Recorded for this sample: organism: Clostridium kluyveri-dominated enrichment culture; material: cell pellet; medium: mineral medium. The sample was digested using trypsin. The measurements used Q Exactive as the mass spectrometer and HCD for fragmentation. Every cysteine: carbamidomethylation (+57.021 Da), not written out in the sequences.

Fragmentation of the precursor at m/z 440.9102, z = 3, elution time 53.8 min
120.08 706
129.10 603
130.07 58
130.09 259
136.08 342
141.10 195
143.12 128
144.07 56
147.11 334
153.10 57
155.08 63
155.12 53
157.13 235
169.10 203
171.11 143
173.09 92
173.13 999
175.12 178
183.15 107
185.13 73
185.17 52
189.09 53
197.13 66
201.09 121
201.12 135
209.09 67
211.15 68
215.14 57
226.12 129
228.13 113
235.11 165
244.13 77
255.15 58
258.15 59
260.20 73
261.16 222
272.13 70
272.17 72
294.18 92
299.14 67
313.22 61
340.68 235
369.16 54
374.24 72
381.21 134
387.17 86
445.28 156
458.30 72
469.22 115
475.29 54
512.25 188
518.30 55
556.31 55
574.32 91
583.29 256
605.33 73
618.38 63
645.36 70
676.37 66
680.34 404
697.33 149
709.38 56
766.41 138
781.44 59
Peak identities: y1 +K at 147.11 | y2 +N at 261.16 | y3 +L at 374.24 | y4 +A at 445.28 | y5 +E at 574.32 | y6 +A at 645.36 | b4 at 518.30 | b5 +S at 605.33 | b6 +A at 676.37 | y1-H2O at 129.10 | y1-NH3 at 130.09 | y2-NH3 at 244.13 | y5-H2O at 556.31 | int. AAE at 272.13 | Imm-F at 120.08
Potential peptides:
- KLEFSAAEALNK - secure, 99%
Modifications: none
Chemical formula: C59H97N15O19
Error: +0.2 ppm
Share of listed intensity explained: 31%
Bond coverage: 8 of 11
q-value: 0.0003
Order not shown by the fragments: K1-F4